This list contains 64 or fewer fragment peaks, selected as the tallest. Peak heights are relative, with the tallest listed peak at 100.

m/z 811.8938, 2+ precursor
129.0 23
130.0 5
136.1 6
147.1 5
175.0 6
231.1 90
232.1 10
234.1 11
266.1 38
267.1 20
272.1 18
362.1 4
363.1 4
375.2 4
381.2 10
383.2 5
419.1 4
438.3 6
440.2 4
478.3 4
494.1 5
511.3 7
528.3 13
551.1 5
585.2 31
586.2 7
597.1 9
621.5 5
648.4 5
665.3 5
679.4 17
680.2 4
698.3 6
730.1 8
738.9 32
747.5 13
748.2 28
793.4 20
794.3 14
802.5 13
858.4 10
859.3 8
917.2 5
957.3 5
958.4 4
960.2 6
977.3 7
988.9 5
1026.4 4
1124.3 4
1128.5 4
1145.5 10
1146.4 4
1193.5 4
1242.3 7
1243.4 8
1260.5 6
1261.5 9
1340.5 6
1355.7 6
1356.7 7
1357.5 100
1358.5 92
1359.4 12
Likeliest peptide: KHPDTSVNFSEFSK - firm
Calculated mass: 1621.7736 Da; Precursor error: -0.4 ppm; Intensity explained: 51%; Bond coverage: 10 of 13; Order taken from the database: K1-H2, T5-S6, S10-E11
Labelled peaks:
129.0 23 y1-H2O
130.0 5 ?
136.1 6 ?
147.1 5 y1
175.0 6 ?
231.1 90 ?
232.1 10 ?
234.1 11 y2
266.1 38 b2
267.1 20 ?
272.1 18 ?
362.1 4 ?
363.1 4 ?
375.2 4 ?
381.2 10 y3
383.2 5 b7++
419.1 4 ?
438.3 6 ?
440.2 4 b8++
478.3 4 ?
494.1 5 ?
511.3 7 ?
528.3 13 ?
551.1 5 a5
585.2 31 ?
586.2 7 ?
597.1 9 y5
621.5 5 ?
648.4 5 ?
665.3 5 ?
679.4 17 y12++
680.2 4 ?
698.3 6 ?
730.1 8 ?
738.9 32 b13++ or y13-H2O++
747.5 13 ?
748.2 28 b7-NH3 or y13++
793.4 20 ?
794.3 14 ?
802.5 13 ?
858.4 10 y7
859.3 8 ?
917.2 5 ?
957.3 5 y8
958.4 4 y8 13C
960.2 6 ?
977.3 7 ?
988.9 5 ?
1026.4 4 ?
1124.3 4 ?
1128.5 4 y10-NH3
1145.5 10 y10
1146.4 4 y10 13C
1193.5 4 ?
1242.3 7 ?
1243.4 8 y11-NH3
1260.5 6 y11
1261.5 9 ?
1340.5 6 y12-NH3
1355.7 6 ?
1356.7 7 ?
1357.5 100 y12
1358.5 92 y12 13C
1359.4 12 ?

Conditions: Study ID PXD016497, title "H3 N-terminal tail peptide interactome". The biological source of the sample is Xenopus laevis. Sample conditions: material: egg extract; extract: biotinylated H3.3 N-terminal tail peptide pull-down, streptavidin beads. The protease here was trypsin. Recorded with HCD fragmentation (instrument: Orbitrap Fusion). The fragment scans are low resolution (about ±0.5 m/z).